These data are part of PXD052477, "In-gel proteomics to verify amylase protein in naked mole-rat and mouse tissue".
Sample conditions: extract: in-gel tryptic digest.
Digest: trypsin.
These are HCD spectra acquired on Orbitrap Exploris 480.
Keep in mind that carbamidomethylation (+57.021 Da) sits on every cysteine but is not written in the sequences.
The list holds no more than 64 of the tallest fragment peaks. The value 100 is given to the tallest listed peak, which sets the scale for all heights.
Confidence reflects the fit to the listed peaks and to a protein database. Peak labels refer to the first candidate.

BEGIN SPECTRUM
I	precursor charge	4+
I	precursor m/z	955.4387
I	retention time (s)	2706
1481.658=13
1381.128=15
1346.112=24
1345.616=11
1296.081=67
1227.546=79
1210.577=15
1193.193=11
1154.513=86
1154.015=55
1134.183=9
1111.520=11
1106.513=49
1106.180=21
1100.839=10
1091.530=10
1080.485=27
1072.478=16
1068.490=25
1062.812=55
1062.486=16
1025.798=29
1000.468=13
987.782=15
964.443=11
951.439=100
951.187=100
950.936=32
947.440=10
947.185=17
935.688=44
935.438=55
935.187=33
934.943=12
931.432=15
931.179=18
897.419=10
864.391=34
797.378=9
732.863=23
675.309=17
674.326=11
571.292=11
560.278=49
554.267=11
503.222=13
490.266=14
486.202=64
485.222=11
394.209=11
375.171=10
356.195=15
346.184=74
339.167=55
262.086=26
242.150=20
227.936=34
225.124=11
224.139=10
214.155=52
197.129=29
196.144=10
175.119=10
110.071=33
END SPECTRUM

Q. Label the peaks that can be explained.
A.
- 175.12: y(1) +R
- 346.18: y(3) +GN
- 560.28: y(5) +VD
- 675.31: y(6) +D
- 732.86: y(13)(2+)
- 797.38: y(14)(2+) +E
- 1000.47: y(17)(2+) +NYE
- 1080.49: y(18)(2+) +C
- 1154.02: y(19)(2+) +F
- 1227.55: y(20)(2+) +F
- 1296.08: y(21)(2+) +H
- 864.39: y(21)(3+)
- 1345.62: y(22)(2+) +V
- 897.42: y(22)(3+)
- 1381.13: y(23)(2+) +A
- 987.78: y(25)(3+) +AE
- 1025.80: y(26)(3+) +N
- 1068.49: y(27)(3+) +Q
- 1106.18: y(28)(3+) +I
- 1193.19: y(30)(3+) +NM[+15.9949]
- 242.15: b(2) +QL
- 356.20: b(3) +N
- 503.22: b(4) +M[+15.9949]
- 934.94: y(16)-17(2+)
- 224.14: b(2)-18
- 225.12: b(2)-17
- 339.17: b(3)-17
- 485.22: b(4)-18
- 486.20: b(4)-17
- 1111.52: b(10)-18
- 1210.58: b(11)-18
- 674.33: b(12)-18(2+)
- 214.16: a(2)
- 950.94: precursor-18(4+)
- 951.19: precursor-17(4+)
- 262.09: internal NM[+15.9949]
- 375.17: internal LNM[+15.9949]
- 490.27: internal NYLV
- 110.07: imm. H
- 951.44: precursor-17(4+) isotope
- 1106.51: y(28)(3+) isotope
- 1154.51: y(19)(2+) isotope
- 1346.11: y(22)(2+) isotope

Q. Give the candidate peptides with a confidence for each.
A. QLNM[+15.9949]IQNAEAVHFFCNYEESRGNYLVDVDGNR - 0.99

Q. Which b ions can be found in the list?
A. b2, b3 and b4.

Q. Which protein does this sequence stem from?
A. 4-aminobutyrate aminotransferase, mitochondrial (Abat, A0AAX6Q3Y9, Heterocephalus glaber), residues 61 to 92 (other genes whose proteins hold it: 1).